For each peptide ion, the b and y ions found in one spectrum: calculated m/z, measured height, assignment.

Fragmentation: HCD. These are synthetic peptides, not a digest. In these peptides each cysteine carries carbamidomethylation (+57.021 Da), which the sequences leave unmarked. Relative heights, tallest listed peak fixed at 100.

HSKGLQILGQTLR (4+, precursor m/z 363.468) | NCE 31
    peak 175.119 / 100 (y1)
    peak 225.098 / 13 (b2)
    peak 262.153 / 8 (b5^2)
    peak 288.203 / 66 (y2)
    peak 312.187 / 6 (b9^3)
    peak 326.182 / 24 (b6^2)
    peak 382.724 / 51 (b7^2)
    peak 389.251 / 84 (y3)
    peak 410.215 / 5 (b4)
    peak 439.266 / 10 (b8^2)
    peak 517.309 / 6 (y4)
    peak 521.324 / 4 (y9^2)
    peak 523.299 / 6 (b5)
    peak 574.331 / 9 (y5)
    peak 651.357 / 20 (b6)
    peak 687.415 / 6 (y6)
    peak 764.441 / 15 (b7)

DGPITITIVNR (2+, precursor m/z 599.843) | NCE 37
    peak 173.056 / 2 (b2)
    peak 175.119 / 32 (y1)
    peak 270.108 / 28 (b3)
    peak 289.162 / 7 (y2)
    peak 383.193 / 3 (b4)
    peak 388.230 / 11 (y3)
    peak 484.240 / 4 (b5)
    peak 501.314 / 14 (y4)
    peak 602.362 / 58 (y5)
    peak 715.446 / 48 (y6)
    peak 816.494 / 100 (y7)
    peak 929.578 / 12 (y8)
    peak 1026.631 / 1 (y9)

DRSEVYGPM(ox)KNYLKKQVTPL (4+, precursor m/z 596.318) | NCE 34
    peak 132.102 / 3 (y1)
    peak 229.155 / 100 (y2)
    peak 244.609 / 1 (b4^2)
    peak 272.135 / 2 (b2)
    peak 294.143 / 1 (b5^2)
    peak 330.202 / 5 (y3)
    peak 359.167 / 1 (b3)
    peak 375.674 / 1 (b6^2)
    peak 404.185 / 2 (b7^2)
    peak 452.712 / 1 (b8^2)
    peak 488.210 / 30 (b4)
    peak 544.976 / 1 (y14^3)
    peak 587.278 / 42 (b5)
    peak 590.277 / 1 (b10^2)
    peak 609.314 / 1 (b15^3)
    peak 647.298 / 6 (b11^2)
    peak 652.000 / 3 (b16^3)
    peak 675.368 / 2 (y17^3)
    peak 685.023 / 2 (b17^3)
    peak 704.378 / 3 (y18^3)
    peak 718.705 / 8 (b18^3)
    peak 728.830 / 3 (b12^2)
    peak 750.342 / 12 (b6)
    peak 756.412 / 1 (y19^3)
    peak 788.450 / 1 (y13^2)
    peak 807.363 / 20 (b7)
    peak 813.519 / 1 (y7)
    peak 816.961 / 2 (y14^2)
    peak 849.419 / 1 (b14^2)
    peak 1051.451 / 2 (b9)
    peak 1179.546 / 1 (b10)

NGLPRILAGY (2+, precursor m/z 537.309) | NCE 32
    peak 172.072 / 25 (b2)
    peak 182.081 / 16 (y1)
    peak 239.103 / 14 (y2)
    peak 285.156 / 24 (b3)
    peak 310.140 / 2 (y3)
    peak 395.235 / 2 (y7^2)
    peak 423.224 / 1 (y4)
    peak 536.308 / 1 (y5)
    peak 538.310 / 1 (b5)
    peak 651.394 / 2 (b6)
    peak 692.409 / 1 (y6)
    peak 764.478 / 7 (b7)
    peak 789.462 / 100 (y7)
    peak 835.515 / 10 (b8)
    peak 892.536 / 8 (b9)
    peak 902.546 / 2 (y8)
    peak 959.567 / 3 (y9)

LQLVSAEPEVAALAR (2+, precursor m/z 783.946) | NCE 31
    peak 175.119 / 13 (y1)
    peak 242.150 / 100 (b2)
    peak 355.234 / 61 (b3)
    peak 413.743 / 3 (y8^2)
    peak 430.277 / 3 (y4)
    peak 454.302 / 9 (b4)
    peak 501.314 / 4 (y5)
    peak 557.299 / 3 (y11^2)
    peak 600.383 / 4 (y6)
    peak 612.372 / 3 (b6)
    peak 826.478 / 84 (y8)
    peak 955.521 / 26 (y9)
    peak 1026.558 / 25 (y10)
    peak 1113.590 / 87 (y11)
    peak 1212.658 / 36 (y12)
    peak 1325.742 / 32 (y13)

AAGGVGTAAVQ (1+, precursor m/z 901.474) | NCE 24
    peak 147.076 / 3 (y1)
    peak 246.145 / 5 (y2)
    peak 317.182 / 2 (y3)
    peak 356.193 / 8 (b5)
    peak 388.219 / 6 (y4)
    peak 413.214 / 10 (b6)
    peak 489.267 / 4 (y5)
    peak 514.262 / 19 (b7)
    peak 546.288 / 25 (y6)
    peak 585.299 / 37 (b8)
    peak 645.357 / 5 (y7)
    peak 656.336 / 75 (b9)
    peak 702.378 / 7 (y8)
    peak 755.405 / 100 (b10)
    peak 759.400 / 19 (y9)

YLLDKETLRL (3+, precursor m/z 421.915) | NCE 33
    peak 132.102 / 52 (y1)
    peak 288.203 / 73 (y2)
    peak 380.240 / 20 (y6^2)
    peak 401.287 / 100 (y3)
    peak 437.753 / 32 (y7^2)
    peak 494.295 / 41 (y8^2)
    peak 502.335 / 60 (y4)
    peak 550.837 / 11 (y9^2)
    peak 631.377 / 88 (y5)
    peak 759.472 / 38 (y6)
    peak 874.499 / 64 (y7)
    peak 987.583 / 6 (y8)

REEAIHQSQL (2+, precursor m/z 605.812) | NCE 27
    peak 132.102 / 1 (y1)
    peak 260.160 / 12 (y2)
    peak 286.151 / 2 (b2)
    peak 347.193 / 13 (y3)
    peak 368.690 / 19 (b6^2)
    peak 415.194 / 6 (b3)
    peak 432.720 / 79 (b7^2)
    peak 475.251 / 14 (y4)
    peak 476.236 / 61 (b8^2)
    peak 486.231 / 8 (b4)
    peak 540.265 / 100 (b9^2)
    peak 599.315 / 60 (b5)
    peak 612.310 / 34 (y5)
    peak 725.394 / 3 (y6)
    peak 736.374 / 81 (b6)
    peak 796.431 / 3 (y7)
    peak 864.432 / 38 (b7)
    peak 925.474 / 1 (y8)
    peak 951.464 / 16 (b8)
    peak 1054.516 / 1 (y9)
    peak 1079.523 / 1 (b9)

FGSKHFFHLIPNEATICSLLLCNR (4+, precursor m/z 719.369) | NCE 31
    peak 175.119 / 20 (y1)
    peak 205.097 / 4 (b2)
    peak 281.642 / 4 (y4^2)
    peak 289.162 / 7 (y2)
    peak 292.129 / 9 (b3)
    peak 420.224 / 4 (b4)
    peak 449.193 / 61 (y3)
    peak 494.743 / 4 (b8^2)
    peak 518.933 / 8 (b13^3)
    peak 551.285 / 11 (b9^2)
    peak 562.277 / 100 (y4)
    peak 576.295 / 12 (b15^3)
    peak 607.827 / 30 (b10^2)
    peak 656.353 / 4 (b11^2)
    peak 667.333 / 6 (b17^3)
    peak 675.352 / 94 (y17^3)
    peak 675.361 / 94 (y5)
    peak 704.352 / 8 (b6)
    peak 713.375 / 24 (b12^2)
    peak 773.398 / 4 (y19^3)
    peak 777.896 / 31 (b13^2)
    peak 788.445 / 29 (y6)
    peak 809.428 / 4 (b21^3)
    peak 813.415 / 41 (b14^2)
    peak 851.420 / 7 (b7)
    peak 863.939 / 47 (b15^2)
    peak 875.477 / 51 (y7)
    peak 920.481 / 22 (b16^2)
    peak 1000.496 / 6 (b17^2)
    peak 1035.507 / 71 (y8)
    peak 1044.012 / 6 (b18^2)
    peak 1100.554 / 7 (b19^2)
    peak 1101.563 / 15 (b9)
    peak 1148.591 / 10 (y9)
    peak 1213.638 / 4 (b21^2)
    peak 1214.647 / 43 (b10)
    peak 1249.639 / 4 (y10)